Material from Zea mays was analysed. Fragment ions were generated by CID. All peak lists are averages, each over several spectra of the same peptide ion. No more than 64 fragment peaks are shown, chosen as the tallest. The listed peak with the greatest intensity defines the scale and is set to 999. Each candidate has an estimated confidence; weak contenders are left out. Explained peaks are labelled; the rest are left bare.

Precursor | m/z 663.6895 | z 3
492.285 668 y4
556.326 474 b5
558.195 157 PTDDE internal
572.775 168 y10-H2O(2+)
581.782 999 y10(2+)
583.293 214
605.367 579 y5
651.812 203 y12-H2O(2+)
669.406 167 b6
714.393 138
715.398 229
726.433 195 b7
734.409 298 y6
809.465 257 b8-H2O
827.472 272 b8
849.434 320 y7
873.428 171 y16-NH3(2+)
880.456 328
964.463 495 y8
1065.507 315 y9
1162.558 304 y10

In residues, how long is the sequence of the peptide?
The peptide is 18 residues long.

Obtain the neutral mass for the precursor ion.
1988.047 Da. Working: subtract the proton mass 1.00728 from the m/z, then multiply by 3.

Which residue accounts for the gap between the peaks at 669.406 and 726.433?
Spacing 57.027 -> glycine (G), residue mass 57.021.

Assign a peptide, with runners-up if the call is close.
LITEVIGTPTDDELGFIR [99%]